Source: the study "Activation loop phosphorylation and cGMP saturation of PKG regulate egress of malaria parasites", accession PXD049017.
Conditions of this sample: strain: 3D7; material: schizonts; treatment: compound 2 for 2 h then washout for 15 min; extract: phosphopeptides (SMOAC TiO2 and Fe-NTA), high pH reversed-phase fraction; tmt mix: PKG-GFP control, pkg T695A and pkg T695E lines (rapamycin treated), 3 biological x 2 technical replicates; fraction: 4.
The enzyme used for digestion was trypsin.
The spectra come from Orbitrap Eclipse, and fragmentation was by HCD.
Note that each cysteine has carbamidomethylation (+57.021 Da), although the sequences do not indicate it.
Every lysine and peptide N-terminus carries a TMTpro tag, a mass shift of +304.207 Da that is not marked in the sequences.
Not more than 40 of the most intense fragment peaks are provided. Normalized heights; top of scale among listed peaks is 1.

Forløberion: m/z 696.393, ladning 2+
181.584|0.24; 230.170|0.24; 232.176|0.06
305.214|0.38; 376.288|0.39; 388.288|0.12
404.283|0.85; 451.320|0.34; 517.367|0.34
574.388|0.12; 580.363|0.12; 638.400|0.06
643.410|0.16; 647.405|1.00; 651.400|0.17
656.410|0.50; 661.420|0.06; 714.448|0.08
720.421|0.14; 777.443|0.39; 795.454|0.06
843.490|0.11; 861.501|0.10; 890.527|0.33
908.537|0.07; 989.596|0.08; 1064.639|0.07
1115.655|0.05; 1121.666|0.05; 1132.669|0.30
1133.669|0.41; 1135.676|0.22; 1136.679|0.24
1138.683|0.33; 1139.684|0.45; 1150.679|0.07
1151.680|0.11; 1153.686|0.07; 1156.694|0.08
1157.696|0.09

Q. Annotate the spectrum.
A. 647.41 (precursor-H3PO4(2+)), 404.28 (b1), 376.29 (a1), 777.44 (y5-H3PO4), 305.21 (cleaved tag), 451.32 (y1), 517.37 (b2), 890.53 (y6-H3PO4), 651.40 (y3), 643.41 (b4-H3PO4), 720.42 (y4-H3PO4), 574.39 (b3), 580.36 (y2), 843.49 (b6-H3PO4), 714.45 (b5-H3PO4)

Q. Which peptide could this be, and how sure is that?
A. VIGS[Phospho]AEK - secure, 99%

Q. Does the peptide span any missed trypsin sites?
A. No, none.

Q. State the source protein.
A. Condensin complex subunit 1, putative (PF3D7_1403100, C6S3H2), residues 318 to 324.

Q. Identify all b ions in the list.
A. b1, b2 and b3.

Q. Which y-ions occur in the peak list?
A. y1, y2 and y3.